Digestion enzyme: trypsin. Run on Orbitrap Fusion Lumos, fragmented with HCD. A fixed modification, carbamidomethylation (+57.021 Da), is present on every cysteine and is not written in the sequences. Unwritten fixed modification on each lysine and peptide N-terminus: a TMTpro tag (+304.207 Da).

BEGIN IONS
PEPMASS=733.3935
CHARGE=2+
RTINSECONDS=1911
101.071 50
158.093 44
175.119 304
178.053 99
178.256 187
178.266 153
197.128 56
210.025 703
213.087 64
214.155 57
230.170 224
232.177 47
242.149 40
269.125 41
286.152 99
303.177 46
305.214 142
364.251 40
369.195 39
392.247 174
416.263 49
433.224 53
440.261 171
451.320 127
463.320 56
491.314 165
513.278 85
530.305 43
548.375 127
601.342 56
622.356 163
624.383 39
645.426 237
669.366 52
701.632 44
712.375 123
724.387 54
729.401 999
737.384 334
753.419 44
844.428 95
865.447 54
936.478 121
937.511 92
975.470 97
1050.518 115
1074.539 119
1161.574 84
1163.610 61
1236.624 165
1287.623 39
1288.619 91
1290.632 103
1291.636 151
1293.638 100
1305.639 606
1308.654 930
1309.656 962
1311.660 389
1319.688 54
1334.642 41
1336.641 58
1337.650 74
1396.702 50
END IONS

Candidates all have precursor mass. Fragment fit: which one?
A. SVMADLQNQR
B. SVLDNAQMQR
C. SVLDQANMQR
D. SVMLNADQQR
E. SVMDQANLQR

SVMDQANLQR, labeled E. The number of matched b and y ions is 9 for A, 7 for B, 7 for C, 9 for D and 17 for E.

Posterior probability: 99%
Fragment matches: 101.071 is Q immonium, 158.093 is y1-NH3, 175.119 is y1, 286.152 is y2-NH3, 303.177 is y2, 305.214 is tag ion, 364.251 is a1, 392.247 is b1, 416.263 is y3, 463.320 is a2, 491.314 is b2, 513.278 is y4-NH3, 530.305 is y4, 601.342 is y5, 622.356 is b3, 712.375 is y6-NH3, 724.387 is precursor-H2O++, 729.401 is y6, 737.384 is b4, 844.428 is y7, 865.447 is b5, 936.478 is b6, 975.470 is y8, 1050.518 is b7, 1074.539 is y9, 1163.610 is b8